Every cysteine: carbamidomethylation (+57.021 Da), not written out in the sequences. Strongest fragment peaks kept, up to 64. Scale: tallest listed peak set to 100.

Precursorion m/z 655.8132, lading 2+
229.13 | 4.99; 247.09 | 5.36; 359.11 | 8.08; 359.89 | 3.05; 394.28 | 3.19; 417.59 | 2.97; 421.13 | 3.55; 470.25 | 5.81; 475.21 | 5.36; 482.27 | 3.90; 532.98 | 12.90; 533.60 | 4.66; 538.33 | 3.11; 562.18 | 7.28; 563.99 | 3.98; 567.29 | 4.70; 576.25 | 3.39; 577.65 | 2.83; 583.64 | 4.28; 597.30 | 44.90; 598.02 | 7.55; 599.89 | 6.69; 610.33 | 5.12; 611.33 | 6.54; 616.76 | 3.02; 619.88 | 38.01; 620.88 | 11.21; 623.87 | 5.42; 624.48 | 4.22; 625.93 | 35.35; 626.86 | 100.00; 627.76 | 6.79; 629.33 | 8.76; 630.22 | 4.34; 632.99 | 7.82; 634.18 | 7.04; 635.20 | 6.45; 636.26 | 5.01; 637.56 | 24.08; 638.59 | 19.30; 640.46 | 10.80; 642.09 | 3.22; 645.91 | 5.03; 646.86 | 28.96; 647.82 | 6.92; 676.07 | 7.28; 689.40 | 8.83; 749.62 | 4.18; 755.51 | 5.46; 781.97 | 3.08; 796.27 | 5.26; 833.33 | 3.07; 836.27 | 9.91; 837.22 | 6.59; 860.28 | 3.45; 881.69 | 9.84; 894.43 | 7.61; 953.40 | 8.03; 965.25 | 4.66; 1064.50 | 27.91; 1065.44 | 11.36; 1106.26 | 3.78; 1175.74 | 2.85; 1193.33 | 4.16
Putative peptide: EVAEM[Oxidation]LFEVEV, probability 90%
Chemical formula: C58H91N11O21S
Theoretical neutral mass: 1309.6112 Da
Cleavages seen: 4 of 10
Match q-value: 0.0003
Precursor neutral mass: 1309.612 Da
Order not fixed by the main ion series: E1-M5, E8-V9, E10-V11
Interpreted peaks:
y2+: 247.09
y4+: 475.21
b5+: 576.25
parent-H2O++: 646.86
b6+: 689.40
b7+: 836.27
b7+ isotope: 837.22
b9+: 1064.50
b9+ isotope: 1065.44

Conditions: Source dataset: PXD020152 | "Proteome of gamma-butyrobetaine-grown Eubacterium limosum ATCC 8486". The biological material was derived from Eubacterium limosum. Sample details: strain: ATCC 8486; genome: CP019962.1; material: cells; treatment: gamma-butyrobetaine as growth substrate; dose: 50 mM; medium: defined anaerobic low salt medium. Digestion of the proteins employed trypsin. What were the spectra measured on? Orbitrap Fusion. Low-resolution MS/MS; allow 0.5 m/z on fragment masses.